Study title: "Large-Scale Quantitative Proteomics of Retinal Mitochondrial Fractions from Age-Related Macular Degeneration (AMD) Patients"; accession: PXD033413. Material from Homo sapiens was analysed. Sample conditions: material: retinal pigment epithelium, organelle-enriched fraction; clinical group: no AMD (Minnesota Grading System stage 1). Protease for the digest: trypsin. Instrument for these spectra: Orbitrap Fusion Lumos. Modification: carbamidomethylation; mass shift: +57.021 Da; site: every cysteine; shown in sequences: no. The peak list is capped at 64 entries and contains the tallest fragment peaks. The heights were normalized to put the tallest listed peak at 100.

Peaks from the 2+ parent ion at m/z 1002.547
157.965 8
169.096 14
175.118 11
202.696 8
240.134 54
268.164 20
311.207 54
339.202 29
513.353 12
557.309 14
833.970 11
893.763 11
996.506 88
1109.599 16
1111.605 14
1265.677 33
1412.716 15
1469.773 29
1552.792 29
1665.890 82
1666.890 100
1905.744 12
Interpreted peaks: 175.118 -> y1+ +R, 996.506 -> y10+, 1109.599 -> y11+ +I, 1265.677 -> y13+ +GV, 1469.773 -> y15+ +GF, 1665.890 -> y17+ +PV, 169.096 -> b2+ +AP, 240.134 -> b3+ +A, 339.202 -> b4+ +V, 311.207 -> a4+, 268.164 -> internal PAV, 557.309 -> internal PVGFGV, 1666.890 -> y17+ isotope
Possible identities:
* APAVPVGFGVIPEGLVGPGDR, 90%
Molecular formula: C92H146N24O26
Calculated mass: 2003.0840 Da
Cleavages seen: 8 of 20
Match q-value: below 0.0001
From protein: EMILIN-3 (EMILIN3, Q9NT22)
Residues: 219-239
Order not shown by the fragments: A1-P2, P5-V6, G7-F8, G9-V10, P12-D20